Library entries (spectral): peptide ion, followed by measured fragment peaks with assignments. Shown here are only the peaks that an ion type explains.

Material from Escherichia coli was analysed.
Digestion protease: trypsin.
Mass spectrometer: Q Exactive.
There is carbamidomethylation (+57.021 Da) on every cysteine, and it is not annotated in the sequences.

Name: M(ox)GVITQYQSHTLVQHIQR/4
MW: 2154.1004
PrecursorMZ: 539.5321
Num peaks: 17
136.076 44 imm. Y
175.119 40 y1
177.069 38 a2
205.064 51 b2
303.178 34 y2
304.133 100 b3
416.261 61 y3
523.534 38 parent-CH4SO 4+
553.319 48 y4
582.327 26 b6-CH4SO
609.839 85 y10 2+
665.360 36 y11-NH3 2+
673.867 39 y11 2+
681.379 31 y5
755.398 73 y12 2+
869.951 89 y14 2+
994.579 39 y8
Match confidence: very high